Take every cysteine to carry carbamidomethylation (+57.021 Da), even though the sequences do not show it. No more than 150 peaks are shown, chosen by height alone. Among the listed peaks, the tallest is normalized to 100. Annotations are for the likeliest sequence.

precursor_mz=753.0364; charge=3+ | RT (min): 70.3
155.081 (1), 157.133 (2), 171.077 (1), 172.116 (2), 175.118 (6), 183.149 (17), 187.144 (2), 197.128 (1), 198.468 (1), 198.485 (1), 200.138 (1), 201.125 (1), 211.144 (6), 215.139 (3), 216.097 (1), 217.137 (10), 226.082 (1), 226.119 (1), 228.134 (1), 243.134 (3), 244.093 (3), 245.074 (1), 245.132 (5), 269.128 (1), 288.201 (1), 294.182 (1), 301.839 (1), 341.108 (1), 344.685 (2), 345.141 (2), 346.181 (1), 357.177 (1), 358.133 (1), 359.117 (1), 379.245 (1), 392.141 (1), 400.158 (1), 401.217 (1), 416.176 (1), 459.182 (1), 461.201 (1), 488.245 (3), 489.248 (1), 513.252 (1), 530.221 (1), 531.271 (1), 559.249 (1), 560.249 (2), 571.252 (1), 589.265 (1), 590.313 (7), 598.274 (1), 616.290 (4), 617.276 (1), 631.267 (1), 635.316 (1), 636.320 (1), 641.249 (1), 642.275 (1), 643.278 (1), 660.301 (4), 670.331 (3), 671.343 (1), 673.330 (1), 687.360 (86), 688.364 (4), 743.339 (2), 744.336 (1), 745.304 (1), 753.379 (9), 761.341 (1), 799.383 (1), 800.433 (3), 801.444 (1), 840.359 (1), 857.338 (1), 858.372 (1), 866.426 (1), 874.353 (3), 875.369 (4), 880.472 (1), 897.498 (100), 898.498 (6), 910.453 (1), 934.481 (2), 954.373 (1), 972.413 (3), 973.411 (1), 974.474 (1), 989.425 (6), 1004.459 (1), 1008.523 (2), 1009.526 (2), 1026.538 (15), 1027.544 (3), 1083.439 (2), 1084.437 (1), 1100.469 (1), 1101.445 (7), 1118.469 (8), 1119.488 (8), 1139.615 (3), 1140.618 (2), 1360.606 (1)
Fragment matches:
- 155.081: int PG
- 175.118: y1
- 183.149: int PL-28
- 187.144: int LT-28
- 197.128: int LT-18
- 200.138: int NI-28
- 211.144: int PL
- 215.139: int LT
- 216.097: int TN
- 217.137: a2
- 228.134: int NI
- 243.134: int EL
- 244.093: int DQ
- 245.132: b2
- 288.201: y2
- 345.141: int TDQ
- 346.181: b3
- 357.177: int NEL
- 358.133: int NNE
- 416.176: int TDQA
- 459.182: int TNNE
- 461.201: b4
- 571.252: b5-18
- 589.265: b5
- 590.313: y5
- 643.278: b6-17
- 660.301: b6
- 670.331: y6-17
- 687.360: y6
- 688.364: y6 M+1
- 743.339: b7-18
- 744.336: b7-18 M+1
- 761.341: b7
- 800.433: y7
- 801.444: y7 M+1
- 858.372: b8-17
- 880.472: y8-17
- 897.498: y8
- 898.498: y8 M+1
- 972.413: b9-17
- 973.411: b9-17 M+1
- 989.425: b9
- 1008.523: y9-18
- 1009.526: y9-17
- 1026.538: y9
- 1027.544: y9 M+1
- 1100.469: b10-18
- 1101.445: b10-17
- 1118.469: b10
- 1139.615: y10
- 1140.618: y10 M+1
- 1360.606: b12
Peptide: MLTDQATNNELEPLPGMNIR - firm, 99%
Modifications: none; Formula: C94H157N27O33S2; Share of listed intensity explained: 82%; Bonds covered: 15 of 19; From protein: DNA-directed RNA polymerase subunit (SMACR_05005, A0A8S9A4X7); Residues whose order the peaks leave open: M1-L2, G16-N18

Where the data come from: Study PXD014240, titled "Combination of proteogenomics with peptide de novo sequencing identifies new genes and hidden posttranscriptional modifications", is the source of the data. The specimen is from Sordaria macrospora. Experimental condition: strain: R19027 (wild type); genotype: wild type; genome: PRJNA391581; material: mycelium; time: 7 days; medium: BMM liquid medium; method: trypsin digestion, pH 8. Enzyme: trypsin.